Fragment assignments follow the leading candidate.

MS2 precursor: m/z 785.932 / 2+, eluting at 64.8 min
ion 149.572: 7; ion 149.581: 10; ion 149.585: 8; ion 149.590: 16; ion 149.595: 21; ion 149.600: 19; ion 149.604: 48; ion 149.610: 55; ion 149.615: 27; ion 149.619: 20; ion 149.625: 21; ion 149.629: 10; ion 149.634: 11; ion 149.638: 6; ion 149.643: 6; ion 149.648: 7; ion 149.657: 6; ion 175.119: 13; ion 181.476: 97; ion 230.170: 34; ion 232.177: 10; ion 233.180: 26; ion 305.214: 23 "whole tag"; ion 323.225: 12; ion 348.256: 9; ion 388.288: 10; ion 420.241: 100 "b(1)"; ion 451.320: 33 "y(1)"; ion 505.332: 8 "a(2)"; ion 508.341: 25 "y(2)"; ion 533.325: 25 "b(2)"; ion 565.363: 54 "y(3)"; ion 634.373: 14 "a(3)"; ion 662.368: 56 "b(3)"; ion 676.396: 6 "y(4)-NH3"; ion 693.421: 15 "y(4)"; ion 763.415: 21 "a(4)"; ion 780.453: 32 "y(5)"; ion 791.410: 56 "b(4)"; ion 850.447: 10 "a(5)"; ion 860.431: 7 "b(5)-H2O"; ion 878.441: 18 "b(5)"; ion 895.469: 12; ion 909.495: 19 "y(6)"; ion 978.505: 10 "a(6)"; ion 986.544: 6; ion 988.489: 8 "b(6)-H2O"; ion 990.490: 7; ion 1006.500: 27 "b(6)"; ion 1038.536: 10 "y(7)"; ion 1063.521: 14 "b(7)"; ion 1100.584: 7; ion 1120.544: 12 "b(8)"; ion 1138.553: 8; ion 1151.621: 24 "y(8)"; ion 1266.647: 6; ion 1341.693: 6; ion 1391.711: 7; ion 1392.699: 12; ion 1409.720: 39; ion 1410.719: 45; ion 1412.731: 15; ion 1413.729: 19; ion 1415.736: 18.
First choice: [TMTpro]-DLEESQGGK[TMTpro]
Estimated probability: 99%
Formula: C54[13C]14H113N13[15N]4O24 | Intensity explained: 47% | Backbone bonds with an ion: 8 of 8 | Measured neutral mass: 1569.849 Da | Order taken from the database: none

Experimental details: The study's record names Homo sapiens and Mus musculus. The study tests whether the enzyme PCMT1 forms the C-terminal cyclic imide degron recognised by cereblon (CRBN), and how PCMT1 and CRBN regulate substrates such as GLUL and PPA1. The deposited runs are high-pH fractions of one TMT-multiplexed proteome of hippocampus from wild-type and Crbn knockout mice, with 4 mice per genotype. Peptides were generated by digestion with trypsin. Instrument: Orbitrap Eclipse (fragmentation by HCD).